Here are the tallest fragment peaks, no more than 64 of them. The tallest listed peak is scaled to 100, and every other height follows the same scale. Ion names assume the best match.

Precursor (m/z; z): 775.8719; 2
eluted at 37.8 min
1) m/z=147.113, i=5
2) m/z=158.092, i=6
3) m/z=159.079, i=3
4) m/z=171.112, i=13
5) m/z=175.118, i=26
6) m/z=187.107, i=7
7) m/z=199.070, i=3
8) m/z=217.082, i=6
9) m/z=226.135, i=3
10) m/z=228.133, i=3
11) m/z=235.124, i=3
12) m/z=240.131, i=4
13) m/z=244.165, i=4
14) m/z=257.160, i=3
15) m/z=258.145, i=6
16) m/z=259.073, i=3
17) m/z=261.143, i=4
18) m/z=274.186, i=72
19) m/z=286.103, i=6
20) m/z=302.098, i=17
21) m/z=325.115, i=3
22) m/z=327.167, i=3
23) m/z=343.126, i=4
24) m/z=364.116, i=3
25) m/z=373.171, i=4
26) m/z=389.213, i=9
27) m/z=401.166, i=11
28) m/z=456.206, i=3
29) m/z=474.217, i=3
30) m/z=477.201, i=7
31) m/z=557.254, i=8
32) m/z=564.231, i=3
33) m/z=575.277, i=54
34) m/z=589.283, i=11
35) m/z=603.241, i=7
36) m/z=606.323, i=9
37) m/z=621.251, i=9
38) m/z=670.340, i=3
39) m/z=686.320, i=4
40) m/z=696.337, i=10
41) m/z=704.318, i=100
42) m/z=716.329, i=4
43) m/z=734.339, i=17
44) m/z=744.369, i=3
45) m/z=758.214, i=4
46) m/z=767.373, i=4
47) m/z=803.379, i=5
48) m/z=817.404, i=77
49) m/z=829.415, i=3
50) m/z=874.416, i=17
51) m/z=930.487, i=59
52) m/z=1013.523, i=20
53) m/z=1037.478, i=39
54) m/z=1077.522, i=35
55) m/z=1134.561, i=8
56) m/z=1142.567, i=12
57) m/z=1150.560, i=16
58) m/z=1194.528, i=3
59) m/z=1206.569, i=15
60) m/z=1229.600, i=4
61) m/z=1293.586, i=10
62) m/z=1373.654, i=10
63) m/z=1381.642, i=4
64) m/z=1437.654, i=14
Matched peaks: 175.118 y1 +R, 274.186 y2 +V, 389.213 y3 +D, 575.277 y5 +GE, 704.318 y6 +E, 817.404 y7 +I, 930.487 y8 +L, 1077.522 y9 +M(+15.99), 1206.569 y10 +E, 1293.586 y11 +S, 1437.654 y13 +GS, 171.112 b2 +IG, 258.145 b3 +S, 474.217 b5 +SE, 621.251 b6 +M(+15.99), 734.339 b7 +L, 158.092 y1-NH3, 257.160 y2-NH3, 1013.523 y9-CH4SO, 1142.567 y10-CH4SO, 1229.600 y11-CH4SO, 1373.654 y13-CH4SO, 240.131 b3-H2O, 327.167 b4-H2O, 456.206 b5-H2O, 557.254 b6-CH4SO, 603.241 b6-H2O, 670.340 b7-CH4SO, 716.329 b7-H2O, 829.415 b8-H2O, 199.070 int(SE-H2O), 217.082 int(SE), 302.098 int(GED), 364.116 int(SEM(+15.99)), 401.166 int(GEDV), 477.201 int(SEM(+15.99)L)
What it could be: {"IGSSEM(+15.99)LIEGEDVR": "almost certain"}
Formula: C63H107N17O26S; Calculated monoisotopic mass: 1549.7294 Da; Mass error: -0.1 ppm; Cleavages seen: 12 of 13; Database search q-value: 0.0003; Observed mass: 1549.729 Da; Order taken from the database: G10-E11

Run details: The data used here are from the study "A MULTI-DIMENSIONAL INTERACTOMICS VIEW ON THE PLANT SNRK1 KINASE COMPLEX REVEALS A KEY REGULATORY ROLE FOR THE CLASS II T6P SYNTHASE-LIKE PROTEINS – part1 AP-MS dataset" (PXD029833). The sample material stems from Arabidopsis thaliana. Proteins were proteolysed with trypsin.